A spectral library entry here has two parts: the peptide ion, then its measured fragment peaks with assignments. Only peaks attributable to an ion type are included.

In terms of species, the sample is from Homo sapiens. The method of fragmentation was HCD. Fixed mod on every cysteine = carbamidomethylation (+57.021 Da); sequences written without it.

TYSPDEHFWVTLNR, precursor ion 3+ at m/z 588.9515
- Peak: 110.072 / 9 = imm H
- Peak: 120.082 / 5 = imm F
- Peak: 136.076 / 37 = imm Y
- Peak: 157.098 / 2 = int(SP-CO)
- Peak: 159.092 / 5 = imm W
- Peak: 175.120 / 8 = y1
- Peak: 185.093 / 2 = int(SP)
- Peak: 201.125 / 2 = int(VT)
- Peak: 213.088 / 5 = int(PD)
- Peak: 223.109 / 2 = int(YS-CO)
- Peak: 237.124 / 100 = a2
- Peak: 249.100 / 9 = int(EH-H2O)
- Peak: 251.104 / 2 = int(YS)
- Peak: 265.120 / 16 = b2
- Peak: 267.109 / 9 = int(EH)
- Peak: 272.135 / 5 = y2-NH3
- Peak: 282.109 / 2 = int(SPD-H2O)
- Peak: 285.135 / 4 = int(HF)
- Peak: 289.163 / 2 = y2
- Peak: 300.119 / 4 = int(SPD)
- Peak: 342.133 / 1 = int(PDE)
- Peak: 352.151 / 1 = b3
- Peak: 396.167 / 2 = int(EHF-H2O)
- Peak: 402.248 / 6 = y3
- Peak: 414.180 / 2 = int(EHF)
- Peak: 479.191 / 4 = int(PDEH)
- Peak: 503.296 / 26 = y4
- Peak: 536.790 / 2 = y8(2+)
- Peak: 592.307 / 2 = y9-H2O(2+)
- Peak: 592.809 / 2 = y9-H2O(2+) M+1
- Peak: 602.367 / 23 = y5
- Peak: 626.259 / 2 = int(PDEHF)
- Peak: 658.830 / 2 = y10(2+)
- Peak: 698.348 / 2 = y11-H2O(2+)
- Peak: 707.354 / 9 = y11(2+)
- Peak: 750.870 / 9 = y12(2+)
- Peak: 788.444 / 45 = y6
- Peak: 935.513 / 33 = y7
- Peak: 1072.569 / 8 = y8
- Peak: 1201.608 / 4 = y9
- Peak: 1316.638 / 2 = y10
Confidence in the match: very strong

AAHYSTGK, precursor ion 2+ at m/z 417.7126
- Peak: 110.073 / 37 = imm H
- Peak: 115.088 / 12 = a2
- Peak: 129.104 / 27 = y1-H2O
- Peak: 130.088 / 13 = y1-NH3
- Peak: 136.077 / 5 = imm Y
- Peak: 143.083 / 7 = b2
- Peak: 147.114 / 14 = y1
- Peak: 171.078 / 3 = int(ST-H2O)
- Peak: 181.110 / 2 = int(AH-CO)
- Peak: 186.125 / 6 = y2-H2O
- Peak: 187.110 / 3 = y2-NH3
- Peak: 189.089 / 3 = int(ST)
- Peak: 204.136 / 14 = y2
- Peak: 209.106 / 7 = int(AH)
- Peak: 262.133 / 13 = b3-H2O
- Peak: 273.137 / 6 = int(HY-CO)
- Peak: 280.143 / 31 = b3
- Peak: 287.174 / 2 = y3-H2O
- Peak: 301.132 / 12 = int(HY)
- Peak: 305.185 / 11 = y3
- Peak: 337.670 / 4 = y6-H2O(2+)
- Peak: 346.675 / 100 = y6(2+)
- Peak: 372.169 / 3 = int(AHY)
- Peak: 374.206 / 2 = y4-H2O
- Peak: 382.194 / 26 = y7(2+)
- Peak: 388.164 / 2 = int(HYS)
- Peak: 392.218 / 21 = y4
- Peak: 408.706 / 3 = p-H2O(2+)
- Peak: 415.212 / 4 = a4
- Peak: 443.208 / 6 = b4
- Peak: 530.238 / 3 = b5
- Peak: 537.274 / 4 = y5-H2O
- Peak: 555.283 / 52 = y5
- Peak: 613.277 / 2 = b6-H2O
- Peak: 670.298 / 4 = b7-H2O
- Peak: 674.330 / 3 = y6-H2O
- Peak: 688.311 / 3 = b7
- Peak: 692.343 / 20 = y6
- Peak: 763.379 / 3 = y7
Confidence in the match: very strong

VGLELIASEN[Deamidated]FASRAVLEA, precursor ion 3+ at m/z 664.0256
- Peak: 120.081 / 10 = imm F
- Peak: 129.102 / 17 = a2
- Peak: 143.118 / 17 = int(GL-CO)
- Peak: 157.097 / 15 = b2
- Peak: 157.133 / 6 = int(IA-CO)
- Peak: 171.113 / 20 = int(GL)
- Peak: 185.129 / 6 = int(IA)
- Peak: 185.165 / 17 = int(VL-CO)
- Peak: 199.180 / 15 = int(LI-CO)
- Peak: 213.160 / 9 = int(VL)
- Peak: 215.139 / 18 = int(LE-CO)
- Peak: 227.176 / 9 = int(LI)
- Peak: 243.134 / 39 = int(LE)
- Peak: 270.181 / 19 = b3
- Peak: 300.155 / 27 = int(GLE)
- Peak: 338.207 / 5 = int(LEL-H2O)
- Peak: 356.217 / 12 = int(LEL)
- Peak: 371.229 / 8 = a4
- Peak: 381.213 / 7 = b4-H2O
- Peak: 399.223 / 21 = b4
- Peak: 413.239 / 23 = y4-H2O
- Peak: 484.319 / 9 = a5
- Peak: 512.307 / 12 = b5
- Peak: 539.785 / 11 = y10(2+)
- Peak: 604.306 / 9 = y11(2+)
- Peak: 647.822 / 43 = y12(2+)
- Peak: 674.338 / 6 = y13-H2O(2+)
- Peak: 674.831 / 10 = y13-NH3(2+)
- Peak: 683.341 / 100 = y13(2+)
- Peak: 739.883 / 86 = y14(2+)
- Peak: 787.426 / 5 = y15-H2O(2+)
- Peak: 796.425 / 59 = y15(2+)
- Peak: 851.943 / 11 = y16-H2O(2+)
- Peak: 860.945 / 43 = y16(2+)
- Peak: 917.491 / 9 = y17(2+)
- Peak: 936.987 / 5 = y18-H2O(2+)
- Peak: 945.997 / 38 = y18(2+)
- Peak: 1061.530 / 5 = y10-NH3
- Peak: 1078.563 / 16 = y10
- Peak: 1207.598 / 8 = y11
- Peak: 1294.635 / 17 = y12
- Peak: 1365.677 / 21 = y13
Confidence in the match: strong

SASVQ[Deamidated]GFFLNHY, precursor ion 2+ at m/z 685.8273
- Peak: 110.072 / 19 = imm H
- Peak: 120.082 / 62 = imm F
- Peak: 131.082 / 60 = a2
- Peak: 136.076 / 26 = imm Y
- Peak: 159.077 / 75 = b2
- Peak: 159.114 / 54 = int(SV-CO)
- Peak: 169.098 / 7 = int(SV-H2O)
- Peak: 187.108 / 31 = int(SV)
- Peak: 201.124 / 11 = int(VQ[Deamidated]-CO)
- Peak: 228.099 / 100 = b3-H2O
- Peak: 229.119 / 11 = int(VQ[Deamidated])
- Peak: 246.109 / 51 = b3
- Peak: 252.110 / 11 = int(NH)
- Peak: 316.151 / 8 = int(SVQ[Deamidated])
- Peak: 319.142 / 58 = y2
- Peak: 327.167 / 40 = b4-H2O
- Peak: 352.168 / 8 = int(GFF)
- Peak: 433.184 / 39 = y3
- Peak: 513.240 / 8 = b6-H2O
- Peak: 546.271 / 31 = y4
- Peak: 693.337 / 48 = y5
- Peak: 840.406 / 34 = y6
- Peak: 880.404 / 25 = y7-NH3
- Peak: 897.427 / 93 = y7
- Peak: 1026.467 / 87 = y8
- Peak: 1125.543 / 24 = y9
- Peak: 1212.577 / 22 = y10
Confidence in the match: very strong

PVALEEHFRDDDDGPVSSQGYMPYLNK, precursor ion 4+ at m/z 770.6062
- Peak: 129.103 / 7 = y1-H2O
- Peak: 136.076 / 31 = imm Y
- Peak: 147.113 / 5 = y1
- Peak: 169.134 / 21 = a2
- Peak: 175.072 / 6 = int(SS)
- Peak: 197.129 / 12 = b2
- Peak: 216.098 / 8 = int(SQ)
- Peak: 233.129 / 8 = int(PY-CO)
- Peak: 261.124 / 11 = int(PY)
- Peak: 261.156 / 20 = y2
- Peak: 268.166 / 11 = b3
- Peak: 317.682 / 12 = y5(2+)
- Peak: 374.206 / 6 = int(PYL)
- Peak: 374.241 / 13 = y3
- Peak: 488.250 / 7 = int(PYLN)
- Peak: 532.904 / 12 = b14(3+)
- Peak: 537.306 / 8 = y4
- Peak: 565.255 / 17 = b15(3+)
- Peak: 598.282 / 5 = b16(3+)
- Peak: 617.333 / 7 = y5-NH3
- Peak: 627.289 / 10 = b17(3+)
- Peak: 634.358 / 100 = y5
- Peak: 712.827 / 5 = b12(2+)
- Peak: 713.332 / 6 = b12(2+) M+1
- Peak: 717.993 / 9 = b20(3+)
- Peak: 765.397 / 36 = y6
- Peak: 776.395 / 4 = b7
- Peak: 789.843 / 5 = b14-H2O(2+)
- Peak: 798.852 / 98 = b14(2+)
- Peak: 847.378 / 19 = b15(2+)
- Peak: 896.913 / 43 = b16(2+)
- Peak: 928.461 / 16 = y7
- Peak: 931.424 / 17 = b17-H2O(2+)
- Peak: 940.429 / 14 = b17(2+)
- Peak: 974.942 / 7 = b18-H2O(2+)
- Peak: 983.948 / 5 = b18(2+)
- Peak: 985.484 / 59 = y8
- Peak: 1047.974 / 5 = b19(2+)
- Peak: 1067.980 / 6 = b20-NH3(2+)
- Peak: 1076.485 / 23 = b20(2+)
- Peak: 1096.520 / 9 = y9-NH3
- Peak: 1113.546 / 7 = y9
- Peak: 1158.018 / 10 = b21(2+)
- Peak: 1200.577 / 6 = y10
- Peak: 1223.542 / 4 = b22(2+)
- Peak: 1287.609 / 6 = y11
- Peak: 1539.674 / 6 = b13
Confidence in the match: very strong